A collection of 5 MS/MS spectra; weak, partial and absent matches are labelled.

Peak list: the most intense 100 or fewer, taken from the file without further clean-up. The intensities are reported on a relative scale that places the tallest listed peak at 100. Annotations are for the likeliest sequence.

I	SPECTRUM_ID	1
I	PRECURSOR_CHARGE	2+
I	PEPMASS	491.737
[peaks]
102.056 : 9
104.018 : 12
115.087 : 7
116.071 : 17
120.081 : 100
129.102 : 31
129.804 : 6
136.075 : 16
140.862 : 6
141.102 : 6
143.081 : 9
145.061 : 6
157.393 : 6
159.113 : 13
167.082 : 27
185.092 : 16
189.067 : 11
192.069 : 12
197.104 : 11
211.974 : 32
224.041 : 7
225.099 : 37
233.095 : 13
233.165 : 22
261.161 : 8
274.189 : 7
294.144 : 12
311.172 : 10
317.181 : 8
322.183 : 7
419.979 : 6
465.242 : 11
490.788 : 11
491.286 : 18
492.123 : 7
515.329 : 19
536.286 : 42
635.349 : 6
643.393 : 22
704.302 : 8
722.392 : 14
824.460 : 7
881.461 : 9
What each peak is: y2 (322.183) | y3 (465.242) | y4 (536.286) | y5 (635.349) | y6 (722.392) | a1 (102.056) | a2 (233.095) | imm(F) (120.081)
Assignment: EMSVAE(me)FR [highly likely]
Mods: methylation on E6 | Share of listed intensity explained: 30% | Protein match: Isoleucine--tRNA ligase (ileS, Q45477) | Precursor neutral mass: 981.459 Da | Residues the ladder does not order: E1-M2, F7-R8

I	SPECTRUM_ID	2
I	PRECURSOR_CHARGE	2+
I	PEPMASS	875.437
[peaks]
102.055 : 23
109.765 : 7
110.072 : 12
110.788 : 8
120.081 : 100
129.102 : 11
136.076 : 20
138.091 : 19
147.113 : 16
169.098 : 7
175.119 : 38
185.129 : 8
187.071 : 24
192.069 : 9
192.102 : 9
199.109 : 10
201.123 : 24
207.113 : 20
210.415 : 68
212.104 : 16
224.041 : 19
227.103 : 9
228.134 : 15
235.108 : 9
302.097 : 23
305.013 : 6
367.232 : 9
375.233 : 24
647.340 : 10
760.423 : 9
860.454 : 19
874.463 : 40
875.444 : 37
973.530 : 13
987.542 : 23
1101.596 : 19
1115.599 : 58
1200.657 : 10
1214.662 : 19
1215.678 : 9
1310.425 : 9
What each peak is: y1 (175.119) | y3 (375.233) | y5 (647.340) | y6 (760.423) | y8 (987.542) | y9 (1115.599) | y10 (1214.662) | b2 (235.108) | a2 (207.113) | int. GE (187.071) | int. SI (201.123) | int. VQ (228.134) | int. DGE (302.097) | imm(E) (102.055) | imm(F) (120.081)
Assignment: FSDGEVQINIE(me)ESIR [about even]; else FSDGEVQINIEE(me)SIR [about even]
Localization is not certain.
Protein match: Ribose-phosphate pyrophosphokinase (prs, P14193) | Precursor neutral mass: 1748.859 Da

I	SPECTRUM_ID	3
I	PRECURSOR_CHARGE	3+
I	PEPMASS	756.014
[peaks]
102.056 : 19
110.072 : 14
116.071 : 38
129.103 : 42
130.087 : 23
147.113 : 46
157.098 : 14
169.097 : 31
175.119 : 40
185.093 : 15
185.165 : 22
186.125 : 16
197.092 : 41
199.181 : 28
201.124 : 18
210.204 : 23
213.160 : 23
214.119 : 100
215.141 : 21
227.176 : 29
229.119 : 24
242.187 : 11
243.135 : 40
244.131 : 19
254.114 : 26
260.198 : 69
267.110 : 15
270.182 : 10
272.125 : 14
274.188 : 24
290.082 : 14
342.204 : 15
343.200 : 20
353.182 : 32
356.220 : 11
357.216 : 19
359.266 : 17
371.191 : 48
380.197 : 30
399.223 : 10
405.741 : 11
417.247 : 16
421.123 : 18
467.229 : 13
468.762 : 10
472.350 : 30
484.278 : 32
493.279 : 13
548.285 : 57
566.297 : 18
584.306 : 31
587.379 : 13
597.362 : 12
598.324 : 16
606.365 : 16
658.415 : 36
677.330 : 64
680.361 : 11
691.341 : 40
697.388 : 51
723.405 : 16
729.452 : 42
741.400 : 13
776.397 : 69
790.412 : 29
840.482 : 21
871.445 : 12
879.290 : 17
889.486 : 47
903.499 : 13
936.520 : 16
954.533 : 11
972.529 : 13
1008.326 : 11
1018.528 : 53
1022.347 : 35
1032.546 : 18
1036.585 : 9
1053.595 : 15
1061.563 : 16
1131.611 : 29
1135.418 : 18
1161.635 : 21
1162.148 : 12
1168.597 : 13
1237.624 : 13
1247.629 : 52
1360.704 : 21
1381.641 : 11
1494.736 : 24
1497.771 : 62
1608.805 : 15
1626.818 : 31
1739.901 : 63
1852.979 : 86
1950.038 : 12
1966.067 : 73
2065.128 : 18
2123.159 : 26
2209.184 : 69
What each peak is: y1 (175.119) | y2 (274.188) | y3 (417.247) | y4 (548.285) | y5 (677.330) | y6 (776.397) | y7 (889.486) | y8 (1018.528) | y9 (1131.611) | b2 (290.082) | b3 (421.123) | b7 (879.290) | b8 (1022.347) | b9 (1135.418) | imm(E) (102.056)
Assignment: C[+71.0371]DMVDDEE[+14.0157]LLELVEME[+14.0157]VR [less likely]
Precursor neutral mass: 2265.020 Da

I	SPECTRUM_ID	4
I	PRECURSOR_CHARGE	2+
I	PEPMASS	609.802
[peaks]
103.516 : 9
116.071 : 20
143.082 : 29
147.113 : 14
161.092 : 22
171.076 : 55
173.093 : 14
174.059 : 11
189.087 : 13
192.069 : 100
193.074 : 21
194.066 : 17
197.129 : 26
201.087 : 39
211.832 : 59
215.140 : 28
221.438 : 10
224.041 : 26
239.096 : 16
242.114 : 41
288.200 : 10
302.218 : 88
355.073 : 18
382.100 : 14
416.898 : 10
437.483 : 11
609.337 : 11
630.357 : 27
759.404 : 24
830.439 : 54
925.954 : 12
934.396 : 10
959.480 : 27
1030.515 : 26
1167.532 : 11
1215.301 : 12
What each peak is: y2 (302.218) | y5 (630.357) | y6 (759.404) | y7 (830.439) | y8 (959.480) | y9 (1030.515) | b2 (189.087) | b2-H2O (171.076) | b3-H2O (242.114) | a2 (161.092) | int. TA (173.093) | int. AE (201.087)
Assignment: STAEAENVDIR(me) [about even]; else STAEAENVD(me)IR [less likely]
Localization is not certain.
Protein match: Translation initiation factor IF-2 (infB, P17889) | Precursor neutral mass: 1217.589 Da

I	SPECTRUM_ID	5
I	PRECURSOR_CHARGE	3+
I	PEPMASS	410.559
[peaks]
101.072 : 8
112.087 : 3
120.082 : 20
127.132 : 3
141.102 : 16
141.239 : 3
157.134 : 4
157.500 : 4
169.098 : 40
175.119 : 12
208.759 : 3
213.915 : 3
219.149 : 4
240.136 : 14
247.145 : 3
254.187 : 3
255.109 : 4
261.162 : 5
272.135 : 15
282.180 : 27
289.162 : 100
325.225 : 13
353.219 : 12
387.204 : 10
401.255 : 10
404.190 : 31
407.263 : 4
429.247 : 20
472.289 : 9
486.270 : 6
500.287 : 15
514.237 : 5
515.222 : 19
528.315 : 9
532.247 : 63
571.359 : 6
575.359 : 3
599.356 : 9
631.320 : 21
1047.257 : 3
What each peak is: y1 (175.119) | y2 (289.162) | y3 (404.190) | y4 (532.247) | y5 (631.320) | b2 (169.098) | b3 (240.136) | b4 (353.219) | b5 (500.287) | b6 (599.356) | y2-NH3 (272.135) | y4-H2O (514.237) | y4-NH3 (515.222) | a2 (141.102) | a4 (325.225) | a5 (472.289) | a6 (571.359) | int. FV-CO (219.149) | int. FV (247.145) | int. IF (261.162) | int. PAI (282.180) | int. PAIF (429.247) | int. PAIFV (528.315) | imm(Q) (101.072) | imm(R-NH3) (112.087) | imm(F) (120.082)
Assignment: APAIFVVQN(deam)NR [almost certain]
Mods: deamidation on N9 | Share of listed intensity explained: 89% | Protein match: Pyruvate dehydrogenase E1 component subunit alpha (pdhA, P21881) | Precursor neutral mass: 1228.655 Da | Residues the ladder does not order: A1-P2

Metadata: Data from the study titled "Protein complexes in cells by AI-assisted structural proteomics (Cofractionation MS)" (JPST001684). This one is from Bacillus subtilis subsp. subtilis str. 168. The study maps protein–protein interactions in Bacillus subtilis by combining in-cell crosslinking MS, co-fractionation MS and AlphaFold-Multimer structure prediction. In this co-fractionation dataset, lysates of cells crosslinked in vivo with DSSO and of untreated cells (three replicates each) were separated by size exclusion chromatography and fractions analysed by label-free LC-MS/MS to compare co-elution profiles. For digestion, trypsin was used. MS used: Q Exactive.